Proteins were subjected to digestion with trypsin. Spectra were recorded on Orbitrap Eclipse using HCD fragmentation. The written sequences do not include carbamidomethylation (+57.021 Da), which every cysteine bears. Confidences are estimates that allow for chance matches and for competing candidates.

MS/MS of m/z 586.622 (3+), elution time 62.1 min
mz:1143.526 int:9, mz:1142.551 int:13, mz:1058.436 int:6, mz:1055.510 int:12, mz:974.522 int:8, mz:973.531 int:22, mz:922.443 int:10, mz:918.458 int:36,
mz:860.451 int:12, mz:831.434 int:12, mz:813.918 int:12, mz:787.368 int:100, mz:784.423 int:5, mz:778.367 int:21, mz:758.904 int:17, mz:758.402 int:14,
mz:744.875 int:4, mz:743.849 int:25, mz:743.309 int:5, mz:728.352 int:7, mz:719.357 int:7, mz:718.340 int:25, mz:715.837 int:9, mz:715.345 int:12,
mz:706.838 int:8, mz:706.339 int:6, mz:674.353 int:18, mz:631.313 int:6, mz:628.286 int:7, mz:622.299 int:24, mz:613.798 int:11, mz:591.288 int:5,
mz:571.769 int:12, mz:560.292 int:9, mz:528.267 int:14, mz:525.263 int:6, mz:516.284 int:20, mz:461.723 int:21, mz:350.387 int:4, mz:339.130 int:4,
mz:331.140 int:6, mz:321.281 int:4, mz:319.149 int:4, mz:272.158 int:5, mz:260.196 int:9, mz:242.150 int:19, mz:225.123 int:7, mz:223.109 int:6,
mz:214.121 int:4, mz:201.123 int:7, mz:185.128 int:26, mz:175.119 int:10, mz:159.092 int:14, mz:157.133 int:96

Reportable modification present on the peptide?
The answer is no.

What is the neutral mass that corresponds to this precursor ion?
1756.844 Da, i.e. (m/z − 1.00728) × 3.

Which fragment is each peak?
y1 +R 175.119; y5 516.284; y6 +D 631.313; y7 +S 718.340; y8 +I 831.434; y9 +S 918.458; y10 +H 1055.510; y10 2+ 528.267; y11 +S 1142.551; y12 2+ +T 622.299; y13 2+ +W 715.345; y14 2+ +G 743.849; y15 2+ +S 787.368; b2 +AL 185.128; b3 +S 272.158; y12-NH3 2+ 613.798; y13-H2O 2+ 706.339; y13-NH3 2+ 706.838; y15-H2O 2+ 778.367; a2 157.133; int. LS 201.123; int. SGW 331.140; imm W 159.092

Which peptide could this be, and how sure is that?
ALSGWTSHSISDGNGLR (99%)

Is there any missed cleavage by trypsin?
There are none.

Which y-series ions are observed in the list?
y1, y5, y6, y7, y8, y9, y10, y11, y12, y13, y14 and y15.

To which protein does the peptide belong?
Prostaglandin reductase 1 (H671_2g5770, A0A061ILI0), residues 144 to 160 (shared; other genes: 2).

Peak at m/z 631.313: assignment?
The peak at m/z 631.313 is the ion y6, which here means the last 6 residues (DGNGLR), charge 1+.